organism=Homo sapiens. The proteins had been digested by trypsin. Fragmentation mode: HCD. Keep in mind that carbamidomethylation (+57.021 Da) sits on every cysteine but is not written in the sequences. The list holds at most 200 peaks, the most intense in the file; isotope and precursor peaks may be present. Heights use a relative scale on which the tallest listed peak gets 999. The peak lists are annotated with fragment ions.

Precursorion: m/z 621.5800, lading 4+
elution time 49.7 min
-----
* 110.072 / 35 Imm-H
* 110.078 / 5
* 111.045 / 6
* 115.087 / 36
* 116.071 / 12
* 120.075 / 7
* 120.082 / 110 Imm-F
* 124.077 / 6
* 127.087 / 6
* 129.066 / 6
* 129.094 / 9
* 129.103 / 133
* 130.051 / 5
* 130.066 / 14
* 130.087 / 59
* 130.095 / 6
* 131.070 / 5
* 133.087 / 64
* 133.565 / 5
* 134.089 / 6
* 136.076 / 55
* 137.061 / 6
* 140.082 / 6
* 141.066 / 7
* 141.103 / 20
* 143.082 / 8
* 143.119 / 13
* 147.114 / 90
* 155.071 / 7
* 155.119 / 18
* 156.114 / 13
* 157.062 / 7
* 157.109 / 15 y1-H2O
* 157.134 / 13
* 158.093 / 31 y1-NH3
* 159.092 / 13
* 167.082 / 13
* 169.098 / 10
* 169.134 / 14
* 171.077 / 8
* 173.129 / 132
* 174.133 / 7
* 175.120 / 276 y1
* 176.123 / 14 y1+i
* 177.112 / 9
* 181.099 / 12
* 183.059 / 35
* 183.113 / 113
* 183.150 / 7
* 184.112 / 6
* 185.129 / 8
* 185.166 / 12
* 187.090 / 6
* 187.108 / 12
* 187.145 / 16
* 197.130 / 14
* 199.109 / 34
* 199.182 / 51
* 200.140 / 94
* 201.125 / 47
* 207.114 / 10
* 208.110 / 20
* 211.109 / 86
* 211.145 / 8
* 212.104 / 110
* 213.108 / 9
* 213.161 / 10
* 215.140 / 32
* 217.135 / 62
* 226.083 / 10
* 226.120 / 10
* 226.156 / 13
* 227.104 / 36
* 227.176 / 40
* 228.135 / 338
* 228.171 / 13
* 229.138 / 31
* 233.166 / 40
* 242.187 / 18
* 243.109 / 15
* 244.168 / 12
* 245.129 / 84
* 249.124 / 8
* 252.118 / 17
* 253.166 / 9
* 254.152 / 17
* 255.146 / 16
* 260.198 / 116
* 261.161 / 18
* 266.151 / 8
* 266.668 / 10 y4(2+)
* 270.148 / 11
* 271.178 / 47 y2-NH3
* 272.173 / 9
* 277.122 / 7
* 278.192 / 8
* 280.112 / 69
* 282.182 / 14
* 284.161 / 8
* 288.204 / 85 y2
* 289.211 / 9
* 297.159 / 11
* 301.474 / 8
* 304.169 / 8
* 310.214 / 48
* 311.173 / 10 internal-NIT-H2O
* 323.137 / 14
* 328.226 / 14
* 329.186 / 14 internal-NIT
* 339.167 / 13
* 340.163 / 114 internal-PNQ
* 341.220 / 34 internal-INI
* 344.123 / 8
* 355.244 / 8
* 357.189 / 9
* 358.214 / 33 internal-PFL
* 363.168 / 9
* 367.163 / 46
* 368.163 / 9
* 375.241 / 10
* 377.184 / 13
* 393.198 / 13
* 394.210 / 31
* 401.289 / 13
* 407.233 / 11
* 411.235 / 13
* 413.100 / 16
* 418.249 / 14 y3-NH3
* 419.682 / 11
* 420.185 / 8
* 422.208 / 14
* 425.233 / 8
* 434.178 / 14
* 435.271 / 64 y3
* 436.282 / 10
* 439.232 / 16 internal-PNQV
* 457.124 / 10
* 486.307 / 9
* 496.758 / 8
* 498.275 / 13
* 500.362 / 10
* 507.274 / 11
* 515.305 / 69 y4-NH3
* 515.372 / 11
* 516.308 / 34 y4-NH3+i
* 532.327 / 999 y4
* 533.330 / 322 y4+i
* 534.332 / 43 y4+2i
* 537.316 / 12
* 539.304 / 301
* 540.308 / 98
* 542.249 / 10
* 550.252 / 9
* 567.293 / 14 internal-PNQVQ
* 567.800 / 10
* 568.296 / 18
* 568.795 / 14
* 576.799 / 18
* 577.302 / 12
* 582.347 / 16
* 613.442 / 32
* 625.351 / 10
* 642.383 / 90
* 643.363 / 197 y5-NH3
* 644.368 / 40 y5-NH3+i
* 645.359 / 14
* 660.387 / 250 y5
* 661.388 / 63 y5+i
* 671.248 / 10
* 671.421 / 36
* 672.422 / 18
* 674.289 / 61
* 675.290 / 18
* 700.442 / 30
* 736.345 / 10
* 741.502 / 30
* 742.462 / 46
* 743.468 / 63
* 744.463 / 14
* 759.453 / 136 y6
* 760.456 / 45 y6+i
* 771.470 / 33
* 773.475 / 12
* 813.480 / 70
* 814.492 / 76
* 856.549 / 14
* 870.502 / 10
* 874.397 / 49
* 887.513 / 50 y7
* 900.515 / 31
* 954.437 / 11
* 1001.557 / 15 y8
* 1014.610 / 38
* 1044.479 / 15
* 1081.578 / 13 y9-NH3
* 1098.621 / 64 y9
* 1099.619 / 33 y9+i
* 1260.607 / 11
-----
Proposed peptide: HKFENKINITCPNQVQPFLR (prob. 0.90)
Chemical formula: C111H175N33O30S
Calculated mass: 2482.2903 Da
Precursor error: +0.2 ppm
Cleavages seen: 9 of 19
From protein: Phospholipase B1, membrane-associated (PLB1, Q6P1J6)
Position in protein: 683-702
Neutral mass: 2482.291 Da
Residues the ladder does not order: H1-C11